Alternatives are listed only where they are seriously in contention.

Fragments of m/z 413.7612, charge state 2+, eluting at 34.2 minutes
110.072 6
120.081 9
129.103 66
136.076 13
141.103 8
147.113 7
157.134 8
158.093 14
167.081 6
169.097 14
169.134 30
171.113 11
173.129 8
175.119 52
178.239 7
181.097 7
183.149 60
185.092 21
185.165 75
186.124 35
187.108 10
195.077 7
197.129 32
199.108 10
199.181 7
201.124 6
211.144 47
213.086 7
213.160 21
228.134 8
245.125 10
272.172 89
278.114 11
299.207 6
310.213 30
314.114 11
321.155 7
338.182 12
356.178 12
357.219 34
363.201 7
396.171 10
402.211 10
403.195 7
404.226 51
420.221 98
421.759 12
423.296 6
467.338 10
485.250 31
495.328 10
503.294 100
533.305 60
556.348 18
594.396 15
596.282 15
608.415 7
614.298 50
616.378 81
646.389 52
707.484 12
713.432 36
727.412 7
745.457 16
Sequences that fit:
1. LPLVGATR (0.99)
Mods: none
Chemical formula: C37H67N11O10
Calculated monoisotopic mass: 825.5072 Da
Intensity explained: 33%
Fragment ions: y1-NH3 (158.09), y1 (175.12), a2 (183.15), b2 (211.14), internal VGA (228.13), internal PLV (310.21), y7^2+ (357.22), y4 (404.23), b4 (423.30), y5 (503.29), y6 (616.38), y7 (713.43)
Likely interfering peptide: VLGKPVLLGTSR, charge 3, m/z 413.93; its peaks: b2 (213.16), y3 (363.20), y4 (420.22), b5 (495.33), y5 (533.31), b6 (594.40), y6 (646.39), b7 (707.48), y7 (745.46)

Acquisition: Sample origin: Moorella thermoacetica ATCC 39073. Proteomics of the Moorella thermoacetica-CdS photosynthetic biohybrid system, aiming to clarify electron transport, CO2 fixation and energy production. Experimental condition: strain: ATCC 39073. Enzymatic digestion was performed using trypsin. The instrument was Orbitrap Fusion Lumos, and the fragmentation method was HCD.